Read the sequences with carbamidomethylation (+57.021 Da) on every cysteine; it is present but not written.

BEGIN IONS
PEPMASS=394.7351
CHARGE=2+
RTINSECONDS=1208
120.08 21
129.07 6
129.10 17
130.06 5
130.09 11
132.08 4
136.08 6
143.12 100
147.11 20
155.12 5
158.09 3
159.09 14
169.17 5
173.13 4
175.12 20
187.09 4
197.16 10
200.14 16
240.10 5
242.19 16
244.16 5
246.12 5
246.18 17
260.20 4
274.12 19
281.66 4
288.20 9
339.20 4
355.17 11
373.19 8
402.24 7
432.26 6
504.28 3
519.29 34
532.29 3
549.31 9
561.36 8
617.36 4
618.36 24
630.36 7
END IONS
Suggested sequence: GLVSSGIR [98%]
Elemental formula: C33H61N11O11
Error: +0.6 ppm
Matched intensity: 45%
Bond coverage: 5 of 7
Source protein: Isoform 2 of DEAD-box ATP-dependent RNA helicase 30 (RH30, Q8W4R3-2)
Protein positions: 473-480
Organism: Arabidopsis thaliana
Precursor neutral mass: 787.456 Da
Residues the ladder does not order: G1-L2, S5-G6
Fragment annotation:
143.12 → a2
519.29 → y5
618.36 → y6
175.12 → y1
242.19 → a3
288.20 → y2
432.26 → y4
339.20 → b4-H2O
158.09 → y1-NH3

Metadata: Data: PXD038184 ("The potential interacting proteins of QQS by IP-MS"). Taxonomy: Arabidopsis thaliana. The study looks for proteins that interact with QQS during Arabidopsis pollen development. Anther proteins from wild type and from plants overexpressing tagged QQS (35S:QQS-Flag or 35S:QQS-GFP) at flower stages 12-15 were immunoprecipitated with anti-Flag or GFP-Trap beads and analysed by mass spectrometry. Experimental condition: material: anthers; time: flower stage 12-15; extract: immunoprecipitate. Proteins were proteolysed with trypsin. Instrument and fragmentation method: LTQ, HCD.